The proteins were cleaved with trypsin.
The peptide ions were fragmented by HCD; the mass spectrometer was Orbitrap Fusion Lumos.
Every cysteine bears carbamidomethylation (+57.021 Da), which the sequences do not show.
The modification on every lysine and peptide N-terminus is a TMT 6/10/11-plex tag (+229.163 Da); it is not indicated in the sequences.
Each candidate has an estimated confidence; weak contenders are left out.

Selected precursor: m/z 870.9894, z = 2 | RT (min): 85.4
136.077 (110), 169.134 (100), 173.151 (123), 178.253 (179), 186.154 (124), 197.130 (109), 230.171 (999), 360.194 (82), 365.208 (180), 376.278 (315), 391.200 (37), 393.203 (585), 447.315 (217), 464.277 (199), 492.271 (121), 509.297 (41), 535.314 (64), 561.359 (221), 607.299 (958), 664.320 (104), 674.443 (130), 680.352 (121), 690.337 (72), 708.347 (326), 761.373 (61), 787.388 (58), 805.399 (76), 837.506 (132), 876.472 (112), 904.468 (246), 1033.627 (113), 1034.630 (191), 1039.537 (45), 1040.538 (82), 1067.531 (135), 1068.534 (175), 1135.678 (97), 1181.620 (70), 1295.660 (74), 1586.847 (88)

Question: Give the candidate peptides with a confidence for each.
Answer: M[Dioxidation]VDTPVYLNAK (90%)

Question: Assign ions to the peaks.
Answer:
whole tag 230.17
b3 607.30
b1 393.20
b4 708.35
y1 376.28
b6 904.47
y3 561.36
y2 447.32
a2 464.28
a1 365.21
b7 isotope 1068.53
b7 1067.53
y5 837.51
y4 674.44
a4 680.35
b2 492.27
y7 1033.63
a6 876.47
immonium Y 136.08
internal PV 197.13
internal PV-CO 169.13
internal PVY 360.19
b5 805.40
b4-H2O 690.34
b5-H2O 787.39
a7 1039.54
internal YLN 391.20

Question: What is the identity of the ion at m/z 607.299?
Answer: The annotation at m/z 607.299 is b3, which stands for the first 3 residues (MVD), charge 1+.

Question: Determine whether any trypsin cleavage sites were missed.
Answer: The peptide contains none.